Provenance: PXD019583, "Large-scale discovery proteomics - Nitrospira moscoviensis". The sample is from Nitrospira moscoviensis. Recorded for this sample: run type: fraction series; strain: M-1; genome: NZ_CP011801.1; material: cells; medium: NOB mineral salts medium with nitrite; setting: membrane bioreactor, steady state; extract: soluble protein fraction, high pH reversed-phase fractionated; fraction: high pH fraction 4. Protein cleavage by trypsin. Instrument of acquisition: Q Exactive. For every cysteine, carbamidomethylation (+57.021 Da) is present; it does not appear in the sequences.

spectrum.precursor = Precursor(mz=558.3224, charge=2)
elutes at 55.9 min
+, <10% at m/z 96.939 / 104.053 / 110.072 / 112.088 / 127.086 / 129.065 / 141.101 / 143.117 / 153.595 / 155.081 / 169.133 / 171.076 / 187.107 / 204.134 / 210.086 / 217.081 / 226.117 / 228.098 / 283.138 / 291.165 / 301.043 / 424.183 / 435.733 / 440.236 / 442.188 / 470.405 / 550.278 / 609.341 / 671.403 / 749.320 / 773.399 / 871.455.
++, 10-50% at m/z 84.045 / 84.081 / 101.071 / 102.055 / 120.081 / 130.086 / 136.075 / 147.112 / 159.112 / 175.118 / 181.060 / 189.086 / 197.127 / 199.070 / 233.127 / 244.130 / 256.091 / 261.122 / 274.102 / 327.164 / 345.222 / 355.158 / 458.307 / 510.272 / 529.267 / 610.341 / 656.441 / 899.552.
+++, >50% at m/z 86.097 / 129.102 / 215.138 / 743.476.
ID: ESGVSVVIGLR - confident
Molecular formula: C48H86N14O16; Calculated mass: 1114.6346 Da; Matched intensity: 43%
Assigned peaks: 86.10 Imm-L/I; 743.48 y(7); 175.12 y(1); 84.05 Imm-E-H2O; 102.06 a(1); 458.31 y(4); 345.22 y(3); 656.44 y(6); 899.55 y(9); 274.10 b(3); 199.07 b(2)-H2O; 189.09 a(2); 256.09 b(3)-H2O; 355.16 b(4)-H2O; 244.13 int. SGV; 442.19 b(5)-H2O; 217.08 b(2); 112.09 Imm-R-NH3; 226.12 int. SGV-H2O